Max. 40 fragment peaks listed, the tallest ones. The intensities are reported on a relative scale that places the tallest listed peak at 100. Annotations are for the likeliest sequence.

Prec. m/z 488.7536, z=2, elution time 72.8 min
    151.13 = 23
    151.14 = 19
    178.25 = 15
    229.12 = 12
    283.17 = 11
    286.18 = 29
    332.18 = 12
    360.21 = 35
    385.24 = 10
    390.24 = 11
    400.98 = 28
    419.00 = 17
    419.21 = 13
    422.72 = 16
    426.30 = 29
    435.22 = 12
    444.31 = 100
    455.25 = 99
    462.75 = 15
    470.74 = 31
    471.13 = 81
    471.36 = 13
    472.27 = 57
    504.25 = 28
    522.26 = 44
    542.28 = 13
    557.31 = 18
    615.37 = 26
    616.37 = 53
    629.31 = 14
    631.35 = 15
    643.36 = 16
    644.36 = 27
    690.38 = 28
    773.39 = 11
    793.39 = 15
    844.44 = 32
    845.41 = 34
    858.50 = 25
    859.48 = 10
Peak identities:
b4: 435.22
y4: 455.25
b5-H2O: 504.25
b5: 522.26
y5: 542.28
y6: 629.31
b8: 845.41
Putative peptide: SLFSSPPEI
How sure: high
Other possibilities: none close
Modifications: none
Molecular formula: C45H69N9O15
Calculated monoisotopic mass: 975.4913 Da
Precursor mass error: +1.4 ppm
Explained intensity: 22%
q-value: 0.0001
Source protein: Syntaxin-binding protein 4 (STXBP4, Q6ZWJ1)
Protein positions: 138-146
Species: Homo sapiens
Neutral mass: 975.493 Da
Residues whose order the peaks leave open: S1-F3, P6-E8

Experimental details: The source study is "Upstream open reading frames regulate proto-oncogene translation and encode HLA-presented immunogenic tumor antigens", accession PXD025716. Material from Homo sapiens was analysed. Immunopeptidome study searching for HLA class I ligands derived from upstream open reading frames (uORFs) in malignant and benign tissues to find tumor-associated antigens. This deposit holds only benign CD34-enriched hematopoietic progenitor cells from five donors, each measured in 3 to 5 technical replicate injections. Experimental condition: material: CD34-enriched hematopoietic progenitor cells from mobilized blood; clinical group: benign (no hematological malignancy); extract: HLA class I peptides (W6/32 immunoaffinity); method: nano-LC-MS/MS, Orbitrap Fusion Lumos, CID, positive. The peptides under study were measured in the absence of a protease digestion step. Peptide fragmentation: CID.